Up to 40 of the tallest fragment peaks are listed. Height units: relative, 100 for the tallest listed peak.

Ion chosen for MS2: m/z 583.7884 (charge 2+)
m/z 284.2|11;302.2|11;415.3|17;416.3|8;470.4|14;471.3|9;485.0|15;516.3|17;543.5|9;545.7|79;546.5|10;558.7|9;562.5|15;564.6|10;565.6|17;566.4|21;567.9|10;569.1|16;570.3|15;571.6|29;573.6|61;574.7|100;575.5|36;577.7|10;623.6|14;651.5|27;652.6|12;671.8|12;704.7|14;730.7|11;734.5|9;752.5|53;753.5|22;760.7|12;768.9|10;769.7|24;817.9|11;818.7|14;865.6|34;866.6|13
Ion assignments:
ion	m/z
b3-H2O	284.2
b3	302.2
b4	415.3
b5	516.3
parent-H2O^2+	574.7
y5	651.5
y5 iso1	652.6
y6-H2O	734.5
y6	752.5
y6 iso1	753.5
y7	865.6
y7 iso1	866.6
Top candidate: DSVLTAEEFR
Certainty: 90%
Lower-ranked matches: none found
Formula: C50H79N13O19
Theoretical neutral mass: 1165.5615 Da
Matched intensity: 39%
Cleavages seen: 3 of 9
Precursor neutral mass: 1165.562 Da
Order not shown by the fragments: D1-V3, A6-R10

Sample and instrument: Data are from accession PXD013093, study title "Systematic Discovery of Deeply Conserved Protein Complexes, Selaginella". Source organism: Selaginella moellendorffii. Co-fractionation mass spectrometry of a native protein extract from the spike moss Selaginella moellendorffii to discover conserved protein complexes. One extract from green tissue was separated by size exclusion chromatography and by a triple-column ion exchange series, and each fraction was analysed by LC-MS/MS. Sample conditions: run type: fraction series; material: green tissue; extract: native protein extract, size exclusion chromatography; fraction: SEC fraction 06. The proteins underwent trypsin digestion. Source instrument: Orbitrap Fusion Lumos. Expect fragment mass errors of up to 0.5 m/z.